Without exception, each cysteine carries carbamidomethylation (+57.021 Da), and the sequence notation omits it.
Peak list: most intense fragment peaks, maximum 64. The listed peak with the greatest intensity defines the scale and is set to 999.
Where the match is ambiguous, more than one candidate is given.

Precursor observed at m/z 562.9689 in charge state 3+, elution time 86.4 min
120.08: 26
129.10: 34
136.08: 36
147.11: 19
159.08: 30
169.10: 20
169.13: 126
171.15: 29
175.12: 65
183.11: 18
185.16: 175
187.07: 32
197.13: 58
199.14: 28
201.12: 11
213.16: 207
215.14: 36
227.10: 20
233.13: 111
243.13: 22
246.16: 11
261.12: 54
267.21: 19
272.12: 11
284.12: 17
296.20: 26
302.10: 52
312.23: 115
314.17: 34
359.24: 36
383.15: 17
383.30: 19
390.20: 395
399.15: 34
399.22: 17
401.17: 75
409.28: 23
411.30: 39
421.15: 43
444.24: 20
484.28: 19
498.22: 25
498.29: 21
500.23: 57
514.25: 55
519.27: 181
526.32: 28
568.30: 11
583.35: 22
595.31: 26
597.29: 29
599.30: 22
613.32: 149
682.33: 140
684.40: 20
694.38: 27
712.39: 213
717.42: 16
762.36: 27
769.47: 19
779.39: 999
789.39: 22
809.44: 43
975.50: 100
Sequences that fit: {"VLVVDGEPVPYCLAR": "very strong"}
Mods: only the fixed ones
Molecular formula: C76H123N19O22S
Matched intensity: 82%
Bond coverage: 13 of 14
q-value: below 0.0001
Source protein: Glutathione synthetase (gshB, P58578)
Taxon: Escherichia coli
Measured neutral mass: 1685.885 Da
Peaks accounted for: y1 at 175.12, y2 at 246.16, y3 at 359.24, y4 at 519.27, y5 at 682.33, y6 at 779.39, y6(2+) at 390.20, y8 at 975.50, b2 at 213.16, b3 at 312.23, b4 at 411.30, b5 at 526.32, b6 at 583.35, b7 at 712.39, b8 at 809.44, y6-NH3 at 762.36, b7-H2O at 694.38, a2 at 185.16, a4 at 383.30, a7 at 684.40, internal GE-CO at 159.08, internal PV-CO at 169.13, internal VV-CO at 171.15, internal GE at 187.07, internal PV at 197.13, internal VV at 199.14, internal EP at 227.10, internal PY-CO at 233.13, internal PY at 261.12, internal VDG at 272.12, internal GEP at 284.12, internal DGE at 302.10, internal VVD at 314.17, internal DGEP at 399.15, internal VDGE at 401.17, internal PYC at 421.15, imm Y at 136.08

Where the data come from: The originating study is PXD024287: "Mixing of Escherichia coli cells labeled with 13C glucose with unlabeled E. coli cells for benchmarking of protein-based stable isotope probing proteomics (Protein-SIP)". The analysed material came from Escherichia coli. Digestion enzyme: trypsin. The fragmentation method was HCD, and the measurements were made on Q Exactive Plus.